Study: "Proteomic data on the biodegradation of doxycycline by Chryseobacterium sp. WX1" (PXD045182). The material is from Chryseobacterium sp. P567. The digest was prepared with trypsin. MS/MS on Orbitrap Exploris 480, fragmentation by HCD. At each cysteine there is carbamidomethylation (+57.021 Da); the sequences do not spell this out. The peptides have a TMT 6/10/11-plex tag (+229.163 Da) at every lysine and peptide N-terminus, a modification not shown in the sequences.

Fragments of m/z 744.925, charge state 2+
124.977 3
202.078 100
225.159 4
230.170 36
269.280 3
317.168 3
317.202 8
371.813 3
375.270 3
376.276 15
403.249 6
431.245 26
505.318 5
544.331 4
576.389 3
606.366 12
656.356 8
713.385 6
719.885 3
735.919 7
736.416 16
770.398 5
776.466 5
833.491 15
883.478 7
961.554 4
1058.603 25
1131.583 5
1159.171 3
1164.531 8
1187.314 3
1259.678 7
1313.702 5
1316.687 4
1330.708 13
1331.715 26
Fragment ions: 376.28 [y1 +K], 505.32 [y2 +E], 606.37 [y3 +T], 776.47 [y5 +GI], 833.49 [y6 +G], 961.55 [y7 +Q], 1058.60 [y8 +P], 317.20 [b1 +S], 431.25 [b2 +N], 656.36 [b4 +PQ], 713.39 [b5 +G], 770.40 [b6 +G], 883.48 [b7 +I], 403.25 [a2], 735.92 [prec-18^2+], 736.42 [prec-17^2+], 230.17 [whole tag]
Assignment: SNPQGGITEK (99%)
Mods: only the fixed ones
Backbone bonds with an ion: 9 of 9
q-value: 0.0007
Measured neutral mass: 1487.835 Da
Specificity: one end was not made by the enzyme
Stretches of unproven order: none